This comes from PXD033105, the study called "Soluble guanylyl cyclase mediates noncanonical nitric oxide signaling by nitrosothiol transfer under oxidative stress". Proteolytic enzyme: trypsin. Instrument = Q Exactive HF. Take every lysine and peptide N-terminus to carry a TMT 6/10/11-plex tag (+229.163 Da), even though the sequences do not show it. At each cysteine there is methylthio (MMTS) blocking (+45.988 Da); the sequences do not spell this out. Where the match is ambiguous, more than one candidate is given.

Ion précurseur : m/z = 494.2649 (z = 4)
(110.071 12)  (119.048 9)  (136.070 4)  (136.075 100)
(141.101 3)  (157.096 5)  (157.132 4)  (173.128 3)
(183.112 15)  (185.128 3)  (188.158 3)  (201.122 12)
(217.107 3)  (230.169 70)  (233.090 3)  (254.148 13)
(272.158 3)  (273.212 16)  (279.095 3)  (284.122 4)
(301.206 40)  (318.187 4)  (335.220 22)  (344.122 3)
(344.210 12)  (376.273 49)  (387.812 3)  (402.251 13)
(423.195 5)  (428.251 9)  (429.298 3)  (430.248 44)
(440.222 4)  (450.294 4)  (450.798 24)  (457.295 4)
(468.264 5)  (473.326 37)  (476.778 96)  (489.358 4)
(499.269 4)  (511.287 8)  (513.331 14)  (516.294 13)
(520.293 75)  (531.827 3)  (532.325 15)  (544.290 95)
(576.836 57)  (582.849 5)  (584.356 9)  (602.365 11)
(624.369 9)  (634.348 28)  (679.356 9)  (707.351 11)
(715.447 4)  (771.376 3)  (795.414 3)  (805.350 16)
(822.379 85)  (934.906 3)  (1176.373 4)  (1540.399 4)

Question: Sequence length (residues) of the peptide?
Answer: A total of 13 residues.

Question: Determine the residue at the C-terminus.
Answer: K (lysine).

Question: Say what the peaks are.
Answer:
136.075: imm(Y)
476.778: y6(2+)
544.290: b3
822.379: b5
520.293: y7(2+)
230.169: intact tag
576.836: y8(2+)
376.273: y1
430.248: b2
301.206: b1
634.348: y9(2+)
335.220: y3(2+)
805.350: b5-NH3
273.212: a1
183.112: IS-H2O internal
513.331: y2
402.251: a2
516.294: a3
201.122: IS internal
110.071: imm(H)
707.351: b4
428.251: y5(2+)
679.356: a4
511.287: y7-H2O(2+)
468.264: y6-NH3(2+)
318.187: y6(3+)
284.122: PAD internal
440.222: PADR internal
279.095: YD internal
173.128: IS-CO internal

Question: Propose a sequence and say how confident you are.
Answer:
1) AENYDISPADRHK, probability 99%

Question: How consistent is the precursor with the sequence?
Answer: Computed m/z 494.2666, giving -3.4 ppm error.